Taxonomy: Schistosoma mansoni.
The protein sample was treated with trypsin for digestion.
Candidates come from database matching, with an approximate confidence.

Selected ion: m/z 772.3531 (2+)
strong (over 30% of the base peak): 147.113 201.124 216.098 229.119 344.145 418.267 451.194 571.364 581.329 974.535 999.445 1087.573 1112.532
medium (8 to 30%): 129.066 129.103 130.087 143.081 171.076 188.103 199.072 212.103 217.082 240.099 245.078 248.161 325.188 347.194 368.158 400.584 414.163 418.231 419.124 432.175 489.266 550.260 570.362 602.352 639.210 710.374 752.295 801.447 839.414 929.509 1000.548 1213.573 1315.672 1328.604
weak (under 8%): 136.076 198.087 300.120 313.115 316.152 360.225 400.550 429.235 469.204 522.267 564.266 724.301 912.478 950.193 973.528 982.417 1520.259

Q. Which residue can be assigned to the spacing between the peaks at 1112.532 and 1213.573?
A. Observed 101.041, residue mass 101.048, matched to threonine (T).

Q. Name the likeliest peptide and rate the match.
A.
#1 NTDTIC[Carbamidomethyl]EEYGITK, probability 99%

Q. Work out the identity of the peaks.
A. 129.10 [y_1-H2O]; 130.09 [y_1-NH3]; 136.08 [immonium Y]; 147.11 [y_1]; 188.10 [a_2]; 198.09 [b_2-H2O]; 199.07 [b_2-NH3]; 216.10 [b_2]; 248.16 [y_2]; 313.12 [b_3-H2O]; 414.16 [b_4-H2O]; 418.27 [y_4]; 419.12 [internal C[Carbamidomethyl]EE]; 432.18 [b_4]; 581.33 [y_5]; 710.37 [y_6]; 839.41 [y_7]; 982.42 [y_8-NH3]; 999.45 [y_8]; 1112.53 [y_9]; 1213.57 [y_10]; 1328.60 [y_11]
Probable second peptide in the scan: VEDISAQAQIAAAEK/2 at m/z 772.40, with 229.12 [b_2]; 344.15 [b_3]; 347.19 [y_3]; 418.23 [y_4]; 489.27 [y_5]; 602.35 [y_6]; 801.45 [y_8]; 929.51 [y_9]; 1000.55 [y_10]; 1087.57 [y_11]